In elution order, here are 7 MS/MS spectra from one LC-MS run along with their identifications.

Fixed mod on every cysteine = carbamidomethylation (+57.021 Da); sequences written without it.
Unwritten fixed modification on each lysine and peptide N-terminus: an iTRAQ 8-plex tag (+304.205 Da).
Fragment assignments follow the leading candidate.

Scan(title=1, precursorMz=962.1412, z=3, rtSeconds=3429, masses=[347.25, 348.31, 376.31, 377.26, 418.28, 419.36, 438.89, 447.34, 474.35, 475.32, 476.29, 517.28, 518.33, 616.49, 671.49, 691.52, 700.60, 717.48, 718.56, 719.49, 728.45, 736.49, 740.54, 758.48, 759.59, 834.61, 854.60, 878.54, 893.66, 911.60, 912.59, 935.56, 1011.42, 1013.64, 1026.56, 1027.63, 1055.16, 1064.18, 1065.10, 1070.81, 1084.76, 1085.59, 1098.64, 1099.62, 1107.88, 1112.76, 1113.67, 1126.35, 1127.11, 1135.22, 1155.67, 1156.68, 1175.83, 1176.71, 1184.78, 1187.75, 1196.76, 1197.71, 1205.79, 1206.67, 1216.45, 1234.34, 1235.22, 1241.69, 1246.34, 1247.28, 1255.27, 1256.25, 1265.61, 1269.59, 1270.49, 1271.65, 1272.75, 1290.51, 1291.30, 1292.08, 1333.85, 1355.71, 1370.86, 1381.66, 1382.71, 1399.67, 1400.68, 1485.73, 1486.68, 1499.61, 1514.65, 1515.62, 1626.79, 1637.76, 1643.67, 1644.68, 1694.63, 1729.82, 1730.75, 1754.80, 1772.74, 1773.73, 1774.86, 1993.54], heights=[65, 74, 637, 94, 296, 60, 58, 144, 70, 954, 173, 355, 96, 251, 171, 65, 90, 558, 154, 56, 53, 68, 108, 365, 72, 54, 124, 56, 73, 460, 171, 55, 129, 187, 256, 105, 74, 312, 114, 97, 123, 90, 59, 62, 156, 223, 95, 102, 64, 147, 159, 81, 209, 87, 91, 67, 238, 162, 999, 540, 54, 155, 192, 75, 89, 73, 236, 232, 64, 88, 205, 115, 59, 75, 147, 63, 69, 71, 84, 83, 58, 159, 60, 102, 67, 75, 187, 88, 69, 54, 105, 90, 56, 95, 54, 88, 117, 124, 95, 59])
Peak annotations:
| m/z | ion |
|---|---|
| 347.25 | y3 +TAR |
| 418.28 | y4 +A |
| 517.28 | y5 +V |
| 616.49 | y6 +V |
| 717.48 | y7 +T |
| 854.60 | y8 +H |
| 911.60 | y9 +G |
| 1026.56 | y10 +D |
| 1155.67 | y11 +E |
| 1399.67 | y13 +ED |
| 700.60 | y13^2+ |
| 1514.65 | y14 +D |
| 1643.67 | y15 +E |
| 1772.74 | y16 +E |
| 1064.18 | y20^2+ |
| 1107.88 | y21^2+ +S |
| 1205.79 | y23^2+ +PV |
| 1255.27 | y24^2+ +V |
| 376.31 | b1 +A |
| 475.32 | b2 +V |
| 671.49 | b4 +PV |
| 758.48 | b5 +S |
| 1013.64 | b8 +PSA |
| 1112.76 | b9 +V |
| 1241.69 | b10 +E |
| 1370.86 | b11 +E |
| 1485.73 | b12 +D |
| 1729.82 | b14 +ED |
| 1084.76 | b18^2+ |
| 1135.22 | b19^2+ +T |
| 1184.78 | b20^2+ +V |
| 1234.34 | b21^2+ +V |
| 1269.59 | b22^2+ +A |
| 1355.71 | b24^2+ +TA |
| 893.66 | y9-H2O |
| 1381.66 | y13-H2O |
| 691.52 | y13-H2O^2+ |
| 1626.79 | y15-NH3 |
| 1754.80 | y16-H2O |
| 1055.16 | y20-H2O^2+ |
| 1098.64 | y21-H2O^2+ |
| 1196.76 | y23-H2O^2+ |
| 1246.34 | y24-H2O^2+ |
| 740.54 | b5-H2O |
| 1126.35 | b19-H2O^2+ |
| 1175.83 | b20-H2O^2+ |
| 348.31 | a1 |
| 447.34 | a2 |
| 377.26 | b1 M+1 |
| 419.36 | y4 M+1 |
| 476.29 | b2 M+1 |
| 518.33 | y5 M+1 |
| 718.56 | y7 M+1 |
| 759.59 | b5 M+1 |
| 912.59 | y9 M+1 |
| 1027.63 | y10 M+1 |
| 1113.67 | b9 M+1 |
| 1156.68 | y11 M+1 |
| 1382.71 | y13-H2O M+1 |
| 1400.68 | y13 M+1 |
| 1486.68 | b12 M+1 |
| 1515.62 | y14 M+1 |
| 1644.68 | y15 M+1 |
| 1730.75 | b14 M+1 |
| 1773.73 | y16 M+1 |
Best hit: AVPVSPSAVEEDEDEDGHTVVATAR
Estimated confidence: 0.99
Alternatives: nothing close
Share of listed intensity explained: 76%
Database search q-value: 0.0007
Protein match: Tight junction protein ZO-1 (Tjp1, A0A0G2K2P5)

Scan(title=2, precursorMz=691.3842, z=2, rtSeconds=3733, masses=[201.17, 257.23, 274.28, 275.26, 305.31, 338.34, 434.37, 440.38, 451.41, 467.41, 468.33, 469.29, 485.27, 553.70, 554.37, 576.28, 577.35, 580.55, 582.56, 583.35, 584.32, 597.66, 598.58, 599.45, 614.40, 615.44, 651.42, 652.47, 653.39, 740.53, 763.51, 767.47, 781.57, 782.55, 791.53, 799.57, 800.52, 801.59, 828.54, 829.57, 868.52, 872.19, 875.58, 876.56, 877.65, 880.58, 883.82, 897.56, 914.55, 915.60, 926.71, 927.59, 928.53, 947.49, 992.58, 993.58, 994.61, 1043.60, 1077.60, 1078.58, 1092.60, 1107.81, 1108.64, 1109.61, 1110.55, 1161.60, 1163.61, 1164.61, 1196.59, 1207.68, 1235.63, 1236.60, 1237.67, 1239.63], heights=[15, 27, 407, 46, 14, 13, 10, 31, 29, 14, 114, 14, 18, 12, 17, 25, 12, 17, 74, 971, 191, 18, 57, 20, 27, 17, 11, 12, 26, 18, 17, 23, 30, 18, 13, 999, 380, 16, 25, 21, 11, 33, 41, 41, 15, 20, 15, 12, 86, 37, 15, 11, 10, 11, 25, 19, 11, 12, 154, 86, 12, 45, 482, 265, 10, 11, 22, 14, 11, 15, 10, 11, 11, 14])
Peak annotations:
| m/z | ion |
|---|---|
| 274.28 | y2 +VR |
| 799.57 | y7 |
| 914.55 | y8 +D |
| 468.33 | b1 +Y |
| 583.35 | b2 +D |
| 767.47 | b4 +PS |
| 880.58 | b5 +L |
| 1108.64 | b7 +LD |
| 257.23 | y2-NH3 |
| 781.57 | y7-H2O |
| 440.38 | a1 |
| 469.29 | b1 M+1 |
| 584.32 | b2 M+1 |
| 800.52 | y7 M+1 |
| 915.60 | y8 M+1 |
| 1109.61 | b7 M+1 |
Best hit: YDPSLLDVR
Estimated confidence: 0.99
Alternatives: nothing close
Share of listed intensity explained: 75%
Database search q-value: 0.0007
Protein match: Carbonic anhydrase-related protein (Ca8, Q5PPN4)

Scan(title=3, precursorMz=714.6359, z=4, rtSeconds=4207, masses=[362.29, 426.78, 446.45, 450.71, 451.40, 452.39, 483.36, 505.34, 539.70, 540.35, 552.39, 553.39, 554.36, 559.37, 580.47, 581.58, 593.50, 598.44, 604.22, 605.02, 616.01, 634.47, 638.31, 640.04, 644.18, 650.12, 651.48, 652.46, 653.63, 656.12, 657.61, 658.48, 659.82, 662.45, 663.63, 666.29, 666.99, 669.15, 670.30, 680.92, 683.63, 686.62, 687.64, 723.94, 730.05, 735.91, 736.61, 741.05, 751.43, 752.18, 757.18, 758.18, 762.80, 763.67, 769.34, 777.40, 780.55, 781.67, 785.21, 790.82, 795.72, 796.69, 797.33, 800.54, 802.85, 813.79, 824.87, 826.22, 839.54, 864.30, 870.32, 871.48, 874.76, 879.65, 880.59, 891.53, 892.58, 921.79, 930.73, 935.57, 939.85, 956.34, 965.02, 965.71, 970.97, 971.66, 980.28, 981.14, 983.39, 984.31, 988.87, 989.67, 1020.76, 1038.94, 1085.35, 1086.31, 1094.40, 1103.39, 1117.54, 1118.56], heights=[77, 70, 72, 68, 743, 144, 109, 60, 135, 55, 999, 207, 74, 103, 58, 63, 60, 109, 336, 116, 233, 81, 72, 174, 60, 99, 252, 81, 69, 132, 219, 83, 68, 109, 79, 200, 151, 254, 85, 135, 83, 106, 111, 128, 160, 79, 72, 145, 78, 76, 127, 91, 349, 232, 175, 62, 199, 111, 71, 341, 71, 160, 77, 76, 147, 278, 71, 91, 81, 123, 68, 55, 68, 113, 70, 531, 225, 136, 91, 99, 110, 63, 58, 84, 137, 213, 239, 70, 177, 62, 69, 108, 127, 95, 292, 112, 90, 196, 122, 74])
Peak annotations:
| m/z | ion |
|---|---|
| 451.40 | y1 +K |
| 552.39 | y2 +T |
| 651.48 | y3 +V |
| 780.55 | y4 +E |
| 879.65 | y5 +V |
| 669.15 | y9^2+ |
| 762.80 | y11^2+ +ST |
| 813.79 | y12^2+ +T |
| 983.39 | y15^2+ +PEL |
| 505.34 | b2 +AE |
| 891.53 | b5 +EQE |
| 1117.54 | b7 +PE |
| 634.47 | b3 or y3-NH3 |
| 452.39 | y1 M+1 |
| 553.39 | y2 M+1 |
| 652.46 | y3 M+1 |
| 781.67 | y4 M+1 |
| 880.59 | y5 M+1 |
| 892.58 | b5 M+1 |
| 1118.56 | b7 M+1 |
Best hit: AEEQEPELTSTPNFVVEVTK
Estimated confidence: 0.99
Alternatives: nothing close
Share of listed intensity explained: 36%
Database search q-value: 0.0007
Protein match: Complement component 1 Q subcomponent-binding protein, mitochondrial (C1qbp, O35796)

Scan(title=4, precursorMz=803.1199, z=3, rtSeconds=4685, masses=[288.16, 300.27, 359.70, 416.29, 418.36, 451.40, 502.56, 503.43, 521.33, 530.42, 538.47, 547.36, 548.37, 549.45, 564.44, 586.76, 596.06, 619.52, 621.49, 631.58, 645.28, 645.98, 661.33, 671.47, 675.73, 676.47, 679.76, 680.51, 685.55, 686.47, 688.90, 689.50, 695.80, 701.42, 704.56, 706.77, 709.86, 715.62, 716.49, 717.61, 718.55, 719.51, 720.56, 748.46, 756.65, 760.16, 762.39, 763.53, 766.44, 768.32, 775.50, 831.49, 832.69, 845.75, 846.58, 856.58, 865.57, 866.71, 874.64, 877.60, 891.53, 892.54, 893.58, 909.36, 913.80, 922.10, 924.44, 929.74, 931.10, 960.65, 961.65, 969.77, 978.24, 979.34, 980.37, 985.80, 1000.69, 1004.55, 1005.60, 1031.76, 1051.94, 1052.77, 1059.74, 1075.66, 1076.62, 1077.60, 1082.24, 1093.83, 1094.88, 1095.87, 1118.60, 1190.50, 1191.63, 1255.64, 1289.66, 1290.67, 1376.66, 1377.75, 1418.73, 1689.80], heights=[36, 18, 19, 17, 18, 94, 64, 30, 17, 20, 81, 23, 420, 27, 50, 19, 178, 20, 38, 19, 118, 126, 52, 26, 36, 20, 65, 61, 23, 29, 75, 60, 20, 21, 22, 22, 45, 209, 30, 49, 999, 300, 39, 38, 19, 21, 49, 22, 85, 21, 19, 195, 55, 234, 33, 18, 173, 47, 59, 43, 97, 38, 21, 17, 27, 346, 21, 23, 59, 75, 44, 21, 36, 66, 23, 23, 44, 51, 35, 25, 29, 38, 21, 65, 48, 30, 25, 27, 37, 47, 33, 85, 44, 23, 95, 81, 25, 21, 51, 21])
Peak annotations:
| m/z | ion |
|---|---|
| 451.40 | y1 +K |
| 564.44 | y2 +L |
| 621.49 | y3 +G |
| 718.55 | y4 +P |
| 831.49 | y5 +L |
| 960.65 | y6 +E |
| 1031.76 | y7 +A |
| 521.33 | b2 +SE |
| 762.39 | b5 +GAL |
| 891.53 | b6 +E |
| 1004.55 | b7 +L |
| 1075.66 | b8 +A |
| 538.47 | b8^2+ |
| 1190.50 | b9 +D |
| 596.06 | b9^2+ |
| 1289.66 | b10 +V |
| 645.28 | b10^2+ |
| 688.90 | b11^2+ +S |
| 845.75 | b14^2+ +AEL |
| 922.10 | b16^2+ +PG |
| 715.62 | b12-H2O^2+ |
| 719.51 | y4 M+1 |
| 763.53 | b5 M+1 |
| 832.69 | y5 M+1 |
| 892.54 | b6 M+1 |
| 961.65 | y6 M+1 |
| 1005.60 | b7 M+1 |
| 1076.62 | b8 M+1 |
| 1191.63 | b9 M+1 |
| 1290.67 | b10 M+1 |
Best hit: SEGALELADVSAELPGLK
Estimated confidence: 0.99
Alternatives: nothing close
Share of listed intensity explained: 57%
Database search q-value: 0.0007
Protein match: tRNA (cytosine(34)-C(5))-methyltransferase (Nsun2, D4A3S8)

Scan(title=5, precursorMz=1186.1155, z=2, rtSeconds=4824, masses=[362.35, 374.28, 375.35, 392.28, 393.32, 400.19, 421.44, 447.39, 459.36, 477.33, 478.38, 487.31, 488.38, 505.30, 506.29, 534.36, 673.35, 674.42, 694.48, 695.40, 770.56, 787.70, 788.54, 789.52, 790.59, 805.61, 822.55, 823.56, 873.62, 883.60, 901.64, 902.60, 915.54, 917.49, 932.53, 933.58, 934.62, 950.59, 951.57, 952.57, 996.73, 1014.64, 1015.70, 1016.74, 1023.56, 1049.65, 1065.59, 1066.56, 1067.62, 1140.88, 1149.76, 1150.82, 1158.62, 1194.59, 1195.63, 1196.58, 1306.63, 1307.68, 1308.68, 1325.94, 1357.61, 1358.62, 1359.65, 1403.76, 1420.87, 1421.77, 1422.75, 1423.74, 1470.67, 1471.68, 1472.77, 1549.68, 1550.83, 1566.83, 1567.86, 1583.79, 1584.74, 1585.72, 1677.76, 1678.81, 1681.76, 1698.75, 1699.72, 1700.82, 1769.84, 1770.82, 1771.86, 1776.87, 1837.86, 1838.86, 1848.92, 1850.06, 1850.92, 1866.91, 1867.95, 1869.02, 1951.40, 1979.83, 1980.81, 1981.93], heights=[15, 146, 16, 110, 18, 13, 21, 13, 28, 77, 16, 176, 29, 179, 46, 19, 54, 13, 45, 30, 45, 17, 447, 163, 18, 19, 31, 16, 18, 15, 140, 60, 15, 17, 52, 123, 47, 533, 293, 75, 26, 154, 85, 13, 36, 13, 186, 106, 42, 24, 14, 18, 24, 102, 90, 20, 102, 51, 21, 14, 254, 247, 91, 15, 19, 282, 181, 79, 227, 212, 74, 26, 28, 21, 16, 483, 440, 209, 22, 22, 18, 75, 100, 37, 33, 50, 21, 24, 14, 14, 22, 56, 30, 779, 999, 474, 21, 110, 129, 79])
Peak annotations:
| m/z | ion |
|---|---|
| 421.44 | y3 +VFR |
| 534.36 | y4 +L |
| 694.48 | y5 +C |
| 822.55 | y6 +Q |
| 950.59 | y7 +Q |
| 1065.59 | y8 +D |
| 1194.59 | y9 +E |
| 1357.61 | y10 +Y |
| 1470.67 | y11 +L |
| 1583.79 | y12 +I |
| 1698.75 | y13 +D |
| 1769.84 | y14 +A |
| 1866.91 | y15 +P |
| 1979.83 | y16 +L |
| 392.28 | b1 +S |
| 505.30 | b2 +L |
| 673.35 | b4 +PA |
| 788.54 | b5 +D |
| 901.64 | b6 +I |
| 1014.64 | b7 +L |
| 1306.63 | b9 +YE |
| 1421.77 | b10 +D |
| 1549.68 | b11 +Q |
| 1677.76 | b12 +Q |
| 932.53 | y7-H2O |
| 933.58 | y7-NH3 |
| 1566.83 | y12-NH3 |
| 1848.92 | y15-H2O |
| 487.31 | b2-H2O |
| 770.56 | b5-H2O |
| 996.73 | b7-H2O |
| 1403.76 | b10-H2O |
| 477.33 | a2 |
| 393.32 | b1 M+1 |
| 488.38 | b2-H2O M+1 |
| 506.29 | b2 M+1 |
| 674.42 | b4 M+1 |
| 789.52 | b5 M+1 |
| 823.56 | y6 M+1 |
| 902.60 | b6 M+1 |
| 934.62 | y7-NH3 M+1 |
| 951.57 | y7 M+1 |
| 1015.70 | b7 M+1 |
| 1066.56 | y8 M+1 |
| 1195.63 | y9 M+1 |
| 1307.68 | b9 M+1 |
| 1358.62 | y10 M+1 |
| 1422.75 | b10 M+1 |
| 1471.68 | y11 M+1 |
| 1550.83 | b11 M+1 |
| 1567.86 | y12-NH3 M+1 |
| 1584.74 | y12 M+1 |
| 1678.81 | b12 M+1 |
| 1867.95 | y15 M+1 |
| 1980.81 | y16 M+1 |
Best hit: SLPADILYEDQQCLVFR
Estimated confidence: 0.99
Alternatives: nothing close
Share of listed intensity explained: 80%
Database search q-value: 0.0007

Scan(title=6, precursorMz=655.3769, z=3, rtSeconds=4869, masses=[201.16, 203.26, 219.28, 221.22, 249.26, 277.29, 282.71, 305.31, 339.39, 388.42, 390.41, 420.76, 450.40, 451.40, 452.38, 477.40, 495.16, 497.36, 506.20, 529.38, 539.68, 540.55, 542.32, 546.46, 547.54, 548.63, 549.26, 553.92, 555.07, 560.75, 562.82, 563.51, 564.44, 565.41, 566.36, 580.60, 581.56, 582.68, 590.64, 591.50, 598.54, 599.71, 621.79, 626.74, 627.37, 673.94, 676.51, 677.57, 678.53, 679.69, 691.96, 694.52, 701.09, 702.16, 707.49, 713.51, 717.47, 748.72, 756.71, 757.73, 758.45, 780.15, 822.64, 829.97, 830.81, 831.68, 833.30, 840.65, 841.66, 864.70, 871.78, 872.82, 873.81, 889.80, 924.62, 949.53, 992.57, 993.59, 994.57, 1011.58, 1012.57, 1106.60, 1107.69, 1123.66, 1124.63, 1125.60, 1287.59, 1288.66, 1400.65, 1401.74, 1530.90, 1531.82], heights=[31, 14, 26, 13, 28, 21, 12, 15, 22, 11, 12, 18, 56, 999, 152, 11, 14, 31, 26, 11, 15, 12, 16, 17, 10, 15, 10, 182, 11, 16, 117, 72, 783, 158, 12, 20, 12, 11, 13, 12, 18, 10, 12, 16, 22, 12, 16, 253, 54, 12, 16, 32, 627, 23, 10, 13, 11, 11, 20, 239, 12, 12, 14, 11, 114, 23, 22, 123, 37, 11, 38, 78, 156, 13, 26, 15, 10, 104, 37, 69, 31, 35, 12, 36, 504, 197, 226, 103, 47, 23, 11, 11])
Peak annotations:
| m/z | ion |
|---|---|
| 451.40 | y1 +K |
| 564.44 | y2 +L |
| 677.57 | y3 +L |
| 339.39 | y3^2+ |
| 840.65 | y4 +Y |
| 694.52 | b3 +FLE |
| 924.62 | b5 +DD |
| 1011.58 | b6 +S |
| 506.20 | b6^2+ |
| 1124.63 | b7 +L |
| 562.82 | b7^2+ |
| 1287.59 | b8 +Y |
| 1400.65 | b9 +L |
| 701.09 | b9^2+ |
| 757.73 | b10^2+ +L |
| 993.59 | b6-H2O |
| 497.36 | b6-H2O^2+ |
| 1106.60 | b7-H2O |
| 553.92 | b7-H2O^2+ |
| 678.53 | y3 M+1 |
| 841.66 | y4 M+1 |
| 994.57 | b6-H2O M+1 |
| 1012.57 | b6 M+1 |
| 1107.69 | b7-H2O M+1 |
| 1125.60 | b7 M+1 |
| 1288.66 | b8 M+1 |
| 1401.74 | b9 M+1 |
Best hit: FLEDDSLYLLK
Estimated confidence: 0.99
Alternatives: nothing close
Share of listed intensity explained: 75%
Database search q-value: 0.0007

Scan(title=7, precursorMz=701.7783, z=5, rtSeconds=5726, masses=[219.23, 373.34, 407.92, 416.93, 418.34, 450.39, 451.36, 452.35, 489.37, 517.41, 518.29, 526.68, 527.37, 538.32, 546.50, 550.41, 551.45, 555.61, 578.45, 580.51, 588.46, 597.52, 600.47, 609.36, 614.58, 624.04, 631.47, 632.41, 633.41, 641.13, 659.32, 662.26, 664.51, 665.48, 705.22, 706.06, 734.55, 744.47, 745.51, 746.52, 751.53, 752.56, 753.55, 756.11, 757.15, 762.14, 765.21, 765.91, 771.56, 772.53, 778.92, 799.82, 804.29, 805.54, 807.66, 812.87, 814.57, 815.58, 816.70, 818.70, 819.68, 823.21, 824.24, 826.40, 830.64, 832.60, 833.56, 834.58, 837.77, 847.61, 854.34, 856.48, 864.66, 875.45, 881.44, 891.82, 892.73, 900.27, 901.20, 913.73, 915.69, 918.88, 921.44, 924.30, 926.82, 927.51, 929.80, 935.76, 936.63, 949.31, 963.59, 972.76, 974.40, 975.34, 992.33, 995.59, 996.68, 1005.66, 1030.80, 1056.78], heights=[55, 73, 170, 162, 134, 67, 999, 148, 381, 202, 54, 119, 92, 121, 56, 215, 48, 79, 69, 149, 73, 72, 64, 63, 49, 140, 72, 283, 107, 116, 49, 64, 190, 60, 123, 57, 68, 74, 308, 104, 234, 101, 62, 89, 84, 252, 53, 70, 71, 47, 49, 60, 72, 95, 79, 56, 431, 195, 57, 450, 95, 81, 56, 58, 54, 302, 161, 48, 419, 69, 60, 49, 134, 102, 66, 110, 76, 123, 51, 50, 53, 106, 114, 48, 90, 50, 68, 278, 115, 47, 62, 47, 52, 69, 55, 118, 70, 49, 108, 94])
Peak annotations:
| m/z | ion |
|---|---|
| 451.36 | y1 +K |
| 550.41 | y2 +V |
| 664.51 | y3 +N |
| 751.53 | y4 +S |
| 864.66 | y5 +L |
| 963.59 | y6 +V |
| 641.13 | y9^2+ +STE |
| 762.14 | y11^2+ +EL |
| 818.70 | y12^2+ +I |
| 418.34 | b1 +L |
| 517.41 | b2 +V |
| 632.41 | b3 +D |
| 745.51 | b4 +I |
| 832.60 | b5 +S |
| 995.59 | b6 +Y |
| 900.27 | b14^2+ |
| 935.76 | b15^2+ +A |
| 1056.78 | b17^2+ +IE |
| 814.57 | b5-H2O |
| 489.37 | a2 |
| 452.35 | y1 M+1 |
| 518.29 | b2 M+1 |
| 551.45 | y2 M+1 |
| 633.41 | b3 M+1 |
| 665.48 | y3 M+1 |
| 746.52 | b4 M+1 |
| 752.56 | y4 M+1 |
| 815.58 | b5-H2O M+1 |
| 833.56 | b5 M+1 |
| 996.68 | b6 M+1 |
Best hit: LVDISYGGENGFNQAIELSTEVLSNVK
Estimated confidence: 0.99
Alternatives: nothing close
Share of listed intensity explained: 53%
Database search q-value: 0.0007
Protein match: Eukaryotic peptide chain release factor subunit 1 (Etf1, Q5U2Q7)

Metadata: The sample derives from Rattus rattus. Recorded for this sample: material: INS-1E insulinoma cells; strain: INS-1E. For digestion, trypsin was used. Which instrument and fragmentation? LTQ Orbitrap Velos and CID. The fragment scans are low resolution (about ±0.5 m/z).